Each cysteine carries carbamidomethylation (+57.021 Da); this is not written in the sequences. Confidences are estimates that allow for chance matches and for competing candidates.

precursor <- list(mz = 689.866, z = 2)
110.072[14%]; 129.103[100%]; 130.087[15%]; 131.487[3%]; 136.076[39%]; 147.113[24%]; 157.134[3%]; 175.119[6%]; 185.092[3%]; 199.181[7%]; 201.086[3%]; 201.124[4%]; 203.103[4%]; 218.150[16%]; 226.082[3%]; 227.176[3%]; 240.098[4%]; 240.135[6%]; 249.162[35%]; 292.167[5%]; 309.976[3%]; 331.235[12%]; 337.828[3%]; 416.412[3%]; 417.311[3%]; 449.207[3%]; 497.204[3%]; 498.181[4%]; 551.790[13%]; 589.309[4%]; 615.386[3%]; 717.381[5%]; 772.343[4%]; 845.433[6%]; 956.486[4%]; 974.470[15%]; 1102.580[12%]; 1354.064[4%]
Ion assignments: 147.113 y1 +K, 218.150 y2 +A, 331.235 y3 +L, 589.309 y5 +EE, 717.381 y6 +Q, 845.433 y7 +Q, 974.470 y8 +E, 1102.580 y9 +K, 551.790 y9^2, 129.103 y1-18, 130.087 y1-17, 201.124 y2-17, 956.486 y8-18, 249.162 a2, 292.167 YK internal, 136.076 Y immonium
Putative IDs: {"LYKEQQEELAK": "confident, 99%"}
PTMs: none | Explained intensity: 77% | Bonds covered: 8 of 10 | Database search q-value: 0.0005 | Precursor neutral mass: 1377.717 Da

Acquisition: organism=Neurospora crassa. The proteins had been digested by trypsin. The instrument in this experiment was Q Exactive.